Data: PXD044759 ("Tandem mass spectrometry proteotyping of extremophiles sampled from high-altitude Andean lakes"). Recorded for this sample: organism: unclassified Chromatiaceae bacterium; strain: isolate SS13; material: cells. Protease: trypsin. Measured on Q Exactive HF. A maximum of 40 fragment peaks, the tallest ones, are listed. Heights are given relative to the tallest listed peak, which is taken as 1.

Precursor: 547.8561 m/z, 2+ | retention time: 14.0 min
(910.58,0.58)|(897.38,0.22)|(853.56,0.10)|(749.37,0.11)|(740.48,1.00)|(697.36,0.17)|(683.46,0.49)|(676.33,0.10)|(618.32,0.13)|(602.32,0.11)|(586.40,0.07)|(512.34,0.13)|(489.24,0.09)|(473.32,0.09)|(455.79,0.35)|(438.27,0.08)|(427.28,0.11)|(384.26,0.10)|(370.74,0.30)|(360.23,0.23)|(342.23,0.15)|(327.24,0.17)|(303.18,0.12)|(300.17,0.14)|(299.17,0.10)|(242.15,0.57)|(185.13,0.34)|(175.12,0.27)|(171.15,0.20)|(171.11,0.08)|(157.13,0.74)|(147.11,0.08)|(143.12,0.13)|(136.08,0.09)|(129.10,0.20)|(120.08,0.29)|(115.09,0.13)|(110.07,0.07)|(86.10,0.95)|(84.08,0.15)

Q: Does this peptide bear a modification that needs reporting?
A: No modification to report.

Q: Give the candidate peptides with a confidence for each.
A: ALGLGPLIGKR
Match confidence: 99%

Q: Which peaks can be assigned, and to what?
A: 84.08: imm(K-NH3), 86.10: imm(L/I), 143.12: internal LG-CO, 157.13: a2, 171.11: internal LG, 175.12: y1, 185.13: b2, 242.15: b3, 342.23: y6^2, 360.23: y3, 370.74: y7^2, 427.28: y8^2, 455.79: y9^2, 473.32: y4, 512.34: y10^2, 586.40: y5, 683.46: y6, 740.48: y7, 853.56: y8, 910.58: y9